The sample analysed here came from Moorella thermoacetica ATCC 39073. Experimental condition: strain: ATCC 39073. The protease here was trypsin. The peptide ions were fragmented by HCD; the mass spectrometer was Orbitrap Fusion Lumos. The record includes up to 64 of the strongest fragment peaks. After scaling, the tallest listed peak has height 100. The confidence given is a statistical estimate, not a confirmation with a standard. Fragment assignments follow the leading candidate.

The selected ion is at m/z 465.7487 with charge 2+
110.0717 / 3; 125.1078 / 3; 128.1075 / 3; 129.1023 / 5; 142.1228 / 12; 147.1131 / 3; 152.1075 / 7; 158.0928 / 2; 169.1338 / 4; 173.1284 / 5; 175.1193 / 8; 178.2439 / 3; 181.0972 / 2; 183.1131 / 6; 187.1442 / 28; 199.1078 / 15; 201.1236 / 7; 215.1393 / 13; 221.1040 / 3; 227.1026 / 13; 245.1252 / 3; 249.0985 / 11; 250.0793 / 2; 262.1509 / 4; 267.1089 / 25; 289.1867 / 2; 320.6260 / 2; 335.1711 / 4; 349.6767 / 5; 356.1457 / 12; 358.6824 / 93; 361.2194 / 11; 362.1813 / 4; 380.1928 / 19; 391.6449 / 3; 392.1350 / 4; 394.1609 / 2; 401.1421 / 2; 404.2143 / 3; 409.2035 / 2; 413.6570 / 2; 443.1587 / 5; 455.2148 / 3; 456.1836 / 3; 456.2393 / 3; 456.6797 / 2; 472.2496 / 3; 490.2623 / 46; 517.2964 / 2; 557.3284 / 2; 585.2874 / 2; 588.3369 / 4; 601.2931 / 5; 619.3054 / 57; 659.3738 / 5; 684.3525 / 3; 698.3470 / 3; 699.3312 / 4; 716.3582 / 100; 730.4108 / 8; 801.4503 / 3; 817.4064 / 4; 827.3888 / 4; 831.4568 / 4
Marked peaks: 158.09: y1-17; 175.12: y1; 181.10: internal TP-18; 187.14: a2; 199.11: internal TP; 215.14: b2; 227.10: internal PE; 245.13: y2-17; 262.15: y2; 349.68: y6-18^2; 356.15: internal PEE; 358.68: y6^2; 361.22: y3; 409.20: y7^2; 455.21: internal PEEV; 472.25: y4-18; 490.26: y4; 601.29: y5-18; 619.31: y5; 698.35: y6-18; 699.33: y6-17; 716.36: y6; 817.41: y7
Candidate peptides:
  LTPEEVSR (almost certain)
Mods: none | Monoisotopic mass: 929.4818 Da | Mass error: +1.1 ppm | Explained intensity: 69% | Bond coverage: 7 of 7